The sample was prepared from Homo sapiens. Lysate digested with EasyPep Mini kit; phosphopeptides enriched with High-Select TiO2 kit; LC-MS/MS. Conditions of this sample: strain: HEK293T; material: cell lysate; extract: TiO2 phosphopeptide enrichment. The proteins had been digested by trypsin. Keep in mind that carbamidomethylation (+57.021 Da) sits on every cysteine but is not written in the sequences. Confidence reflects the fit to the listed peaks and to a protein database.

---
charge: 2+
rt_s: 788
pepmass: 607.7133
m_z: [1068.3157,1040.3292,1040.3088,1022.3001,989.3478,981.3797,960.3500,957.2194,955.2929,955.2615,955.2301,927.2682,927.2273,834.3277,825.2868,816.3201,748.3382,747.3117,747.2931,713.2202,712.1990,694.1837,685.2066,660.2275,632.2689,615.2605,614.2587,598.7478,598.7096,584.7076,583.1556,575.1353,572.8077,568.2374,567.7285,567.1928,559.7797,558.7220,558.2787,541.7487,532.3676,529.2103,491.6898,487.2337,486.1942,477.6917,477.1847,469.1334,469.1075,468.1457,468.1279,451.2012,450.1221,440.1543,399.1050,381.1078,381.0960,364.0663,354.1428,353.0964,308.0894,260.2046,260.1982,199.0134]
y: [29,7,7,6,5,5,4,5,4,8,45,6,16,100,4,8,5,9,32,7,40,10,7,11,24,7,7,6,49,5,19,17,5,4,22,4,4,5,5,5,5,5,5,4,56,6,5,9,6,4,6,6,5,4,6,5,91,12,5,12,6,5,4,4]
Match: Y[+79.9663]HSDEY[+79.9663]IK, confident, 99%
Modified residues: phosphorylation on Y1 and phosphorylation on Y6
Elemental formula: C48H69N11O22P2
Calculated monoisotopic mass: 1213.4094 Da
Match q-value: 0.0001
Precursor neutral mass: 1213.412 Da
Peak annotations: 260.1982: y2, 353.0964: a2, 381.0960: b2, 450.1221: b3-H2O, 468.1279: b3, 469.1075: b6-H2O²⁺, 486.1942: y7²⁺, 558.7220: precursor-H3PO4²⁺, 575.1353: internal SDEY[+79.9663], 583.1556: b4, 598.7096: precursor-H2O²⁺, 614.2587: y4-H2O, 632.2689: y4, 694.1837: b5-H2O, 712.1990: b5, 747.2931: y5, 816.3201: y6-H2O, 834.3277: y6, 927.2273: a6, 955.2301: b6, 1068.3157: b7